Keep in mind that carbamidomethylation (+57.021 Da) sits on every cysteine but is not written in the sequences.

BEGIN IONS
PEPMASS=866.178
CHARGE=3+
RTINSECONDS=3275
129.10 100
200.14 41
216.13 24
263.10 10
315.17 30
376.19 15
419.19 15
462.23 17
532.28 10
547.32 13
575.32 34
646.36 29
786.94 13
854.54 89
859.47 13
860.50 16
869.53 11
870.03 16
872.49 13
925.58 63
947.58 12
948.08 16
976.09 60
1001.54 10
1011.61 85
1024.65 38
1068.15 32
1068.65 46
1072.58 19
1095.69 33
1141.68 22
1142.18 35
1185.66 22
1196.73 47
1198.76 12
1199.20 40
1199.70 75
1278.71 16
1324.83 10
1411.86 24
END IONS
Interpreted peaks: 200.14 = b2, 216.13 = int SK, 263.10 = int DF, 315.17 = b3, 376.19 = int DFL, 462.23 = b4, 547.32 = a5, 575.32 = b5, 646.36 = b6, 786.94 = b17²⁺, 854.54 = y7, 859.47 = b9, 860.50 = precursor-NH3³⁺, 869.53 = y17²⁺, 870.03 = y17²⁺ 13C, 925.58 = y8, 947.58 = y19²⁺, 948.08 = y19²⁺ 13C, 976.09 = y20²⁺, 1001.54 = b11, 1011.61 = y21²⁺, 1024.65 = y9, 1068.15 = y22²⁺, 1068.65 = y22²⁺ 13C, 1072.58 = b12, 1095.69 = y10, 1141.68 = y23²⁺, 1142.18 = y23²⁺ 13C, 1185.66 = b13, 1196.73 = y11, 1199.20 = y24²⁺, 1199.70 = y24²⁺ 13C, 1324.83 = y12, 1411.86 = y13
Proposed peptides:
  AKDFLAGGVAAAISKTAVAPIERVKL (0.99)
PTMs: none | Matched intensity: 87% | Protein: ADP/ATP translocase 2 (SLC25A5, P05141) | Protein positions: 9-34 | Protein's organism: Homo sapiens | Measured neutral mass: 2595.512 Da | Residues the ladder does not order: A1-K2, G8-V9, P20-L26

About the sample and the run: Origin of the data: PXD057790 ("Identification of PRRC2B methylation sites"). This sample is of Homo sapiens origin. Conditions of this sample: strain: HEK 293T; extract: chymotrypsin digest. Protease: chymotrypsin. MS instrument: Q Exactive | fragmentation: HCD.